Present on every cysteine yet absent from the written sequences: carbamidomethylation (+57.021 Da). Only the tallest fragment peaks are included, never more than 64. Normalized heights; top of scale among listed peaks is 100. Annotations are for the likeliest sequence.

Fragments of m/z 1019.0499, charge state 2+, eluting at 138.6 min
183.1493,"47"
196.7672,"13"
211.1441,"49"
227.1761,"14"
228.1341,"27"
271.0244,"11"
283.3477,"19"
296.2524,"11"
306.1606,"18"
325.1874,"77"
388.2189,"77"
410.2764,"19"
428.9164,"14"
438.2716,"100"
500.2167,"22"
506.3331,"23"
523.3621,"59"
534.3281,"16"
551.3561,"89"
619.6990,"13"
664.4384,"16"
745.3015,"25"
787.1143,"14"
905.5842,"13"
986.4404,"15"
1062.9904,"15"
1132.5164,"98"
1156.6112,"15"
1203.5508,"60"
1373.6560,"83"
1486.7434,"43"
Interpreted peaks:
y4	388.2189
y10	1132.5164
y11 +A	1203.5508
y13 +GL	1373.6560
y14 +I	1486.7434
b2 +LP	211.1441
b4 +IN	438.2716
b5 +I	551.3561
b6 +I	664.4384
b9 +GLA	905.5842
b5-NH3	534.3281
a2	183.1493
a4	410.2764
a5	523.3621
int(II)	227.1761
int(IN)	228.1341
int(PIN)	325.1874
int(PLCE)	500.2167
int(PLCENM)	745.3015
Sequences that fit:
1) LPINIIGLAPLCENMPSGK (prob. 90%)
Formula: C90H153N23O26S2
Precursor mass error: +2.6 ppm
Protein's organism: Dicentrarchus labrax
Neutral mass: 2036.085 Da
Stretches of unproven order: L1-P2, I3-N4, G7-L8, P10-M15, P16-K19

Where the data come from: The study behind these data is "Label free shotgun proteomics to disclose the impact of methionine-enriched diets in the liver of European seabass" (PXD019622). The sample originates from Dicentrarchus labrax. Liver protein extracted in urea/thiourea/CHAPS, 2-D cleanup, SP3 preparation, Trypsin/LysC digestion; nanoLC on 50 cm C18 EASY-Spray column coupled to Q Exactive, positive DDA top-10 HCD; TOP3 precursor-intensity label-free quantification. The proteins underwent trypsin digestion. Instrument for these spectra: Q Exactive.